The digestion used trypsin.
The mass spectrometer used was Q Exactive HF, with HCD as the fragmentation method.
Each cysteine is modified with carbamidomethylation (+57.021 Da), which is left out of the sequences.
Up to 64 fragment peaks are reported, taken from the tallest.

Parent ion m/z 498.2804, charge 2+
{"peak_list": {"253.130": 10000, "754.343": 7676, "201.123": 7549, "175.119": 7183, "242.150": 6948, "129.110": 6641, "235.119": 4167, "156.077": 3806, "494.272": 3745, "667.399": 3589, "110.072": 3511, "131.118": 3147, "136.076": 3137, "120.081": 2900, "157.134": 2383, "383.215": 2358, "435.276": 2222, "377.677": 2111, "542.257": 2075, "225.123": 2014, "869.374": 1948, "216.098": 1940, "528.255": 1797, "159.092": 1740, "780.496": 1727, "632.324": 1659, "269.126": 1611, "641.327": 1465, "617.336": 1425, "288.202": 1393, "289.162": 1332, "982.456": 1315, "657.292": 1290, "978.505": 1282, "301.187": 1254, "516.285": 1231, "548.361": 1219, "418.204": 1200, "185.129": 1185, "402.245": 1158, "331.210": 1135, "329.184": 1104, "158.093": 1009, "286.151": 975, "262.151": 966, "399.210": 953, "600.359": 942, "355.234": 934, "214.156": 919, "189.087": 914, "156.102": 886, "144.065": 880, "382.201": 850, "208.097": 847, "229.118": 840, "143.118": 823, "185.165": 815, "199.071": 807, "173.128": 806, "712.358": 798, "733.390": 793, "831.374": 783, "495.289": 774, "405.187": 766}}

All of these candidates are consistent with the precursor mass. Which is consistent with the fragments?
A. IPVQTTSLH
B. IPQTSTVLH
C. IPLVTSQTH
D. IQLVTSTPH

D
Totals of matched b and y ions: 1 for A, 2 for B, 1 for C and 6 for D.

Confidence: 98%
Ions assigned: imm H 110.07 | y1 156.08 | a2 214.16 | b2-NH3 225.12 | y2-H2O 235.12 | b2 242.15 | y2 253.13 | b3 355.23 | y5 542.26 | y6 641.33